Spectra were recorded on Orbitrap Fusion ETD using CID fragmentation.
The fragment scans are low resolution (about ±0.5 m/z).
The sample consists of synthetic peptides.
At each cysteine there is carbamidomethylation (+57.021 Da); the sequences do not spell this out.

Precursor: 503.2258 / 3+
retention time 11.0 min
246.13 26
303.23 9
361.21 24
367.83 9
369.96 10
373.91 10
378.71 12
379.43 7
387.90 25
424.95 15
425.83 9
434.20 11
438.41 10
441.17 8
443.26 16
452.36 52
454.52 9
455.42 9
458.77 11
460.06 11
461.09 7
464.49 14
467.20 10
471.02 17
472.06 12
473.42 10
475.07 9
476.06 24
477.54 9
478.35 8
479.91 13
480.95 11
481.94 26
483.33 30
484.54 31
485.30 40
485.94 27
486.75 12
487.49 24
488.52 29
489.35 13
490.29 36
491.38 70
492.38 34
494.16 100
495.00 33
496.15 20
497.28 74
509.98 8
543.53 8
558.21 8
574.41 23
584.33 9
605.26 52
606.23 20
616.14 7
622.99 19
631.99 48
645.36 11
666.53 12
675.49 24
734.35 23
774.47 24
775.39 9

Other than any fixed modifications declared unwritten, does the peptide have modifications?
No, none.

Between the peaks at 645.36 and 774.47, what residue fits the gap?
The observed gap, 129.11, agrees with the residue mass of glutamate (E), 129.04.

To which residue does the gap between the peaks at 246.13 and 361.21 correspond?
The gap equals 115.08 and corresponds to aspartate (D), which has a residue mass of 115.03.

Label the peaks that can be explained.
y(2) 246.13, y(3) 361.21, y(4) 490.29, y(5) 605.26, y(6) 734.35, y(12) 2+ 675.49, b(7) 645.36, b(8) 774.47, b(8) 2+ 387.90, b(9) 2+ 452.36, b(10) 2+ 509.98, b(11) 2+ 574.41, b(12) 2+ 631.99, precursor-H2O 3+ 497.28, y(5) M+1 606.23, b(8) M+1 775.39

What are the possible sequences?
ASVRGSSEEDEDAR
Probability correct: 99%